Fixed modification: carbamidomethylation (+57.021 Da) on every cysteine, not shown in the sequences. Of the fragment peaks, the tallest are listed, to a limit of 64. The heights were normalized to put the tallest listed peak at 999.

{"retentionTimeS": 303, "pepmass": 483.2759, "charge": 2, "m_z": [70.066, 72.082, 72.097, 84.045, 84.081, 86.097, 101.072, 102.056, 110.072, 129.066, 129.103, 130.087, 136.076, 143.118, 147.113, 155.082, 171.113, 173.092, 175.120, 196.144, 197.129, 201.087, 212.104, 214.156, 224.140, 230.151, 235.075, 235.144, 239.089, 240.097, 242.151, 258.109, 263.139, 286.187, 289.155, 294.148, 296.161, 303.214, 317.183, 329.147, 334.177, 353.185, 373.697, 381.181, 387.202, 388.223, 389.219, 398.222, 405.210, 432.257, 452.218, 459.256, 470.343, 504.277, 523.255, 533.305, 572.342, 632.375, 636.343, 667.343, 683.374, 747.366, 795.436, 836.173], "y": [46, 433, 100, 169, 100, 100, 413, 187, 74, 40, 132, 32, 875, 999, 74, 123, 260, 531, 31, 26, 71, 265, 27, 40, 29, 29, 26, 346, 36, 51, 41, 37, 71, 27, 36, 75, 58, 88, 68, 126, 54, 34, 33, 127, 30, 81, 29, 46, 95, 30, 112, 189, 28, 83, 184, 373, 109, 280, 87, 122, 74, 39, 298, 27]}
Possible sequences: {"AVYVTERK": "99%"}
Calculated monoisotopic mass: 964.5342 Da
Error: +3.2 ppm
Bonds covered: 6 of 7
Fragment assignments: 72.082 is immonium V | 84.045 is immonium E-18 | 84.081 is immonium K-17 | 102.056 is immonium E | 129.103 is y1-18 | 130.087 is y1-17 | 136.076 is immonium Y | 143.118 is a2 | 147.113 is y1 | 171.113 is b2 | 235.144 is int VY-28 | 263.139 is int VY | 286.187 is y2-17 | 303.214 is y2 | 334.177 is b3 | 387.202 is int TER | 389.219 is y6-18(2+) | 398.222 is y6(2+) | 432.257 is y3 | 533.305 is y4 | 632.375 is y5 | 795.436 is y6

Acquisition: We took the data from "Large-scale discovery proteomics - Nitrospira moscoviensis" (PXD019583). Source organism: Nitrospira moscoviensis. Conditions of this sample: strain: M-1; genome: NZ_CP011801.1; material: cells; medium: NOB mineral salts medium with nitrite; setting: membrane bioreactor, steady state; extract: membrane protein fraction (DDM solubilised). Proteins were subjected to digestion with trypsin. For these measurements the instrument was Q Exactive.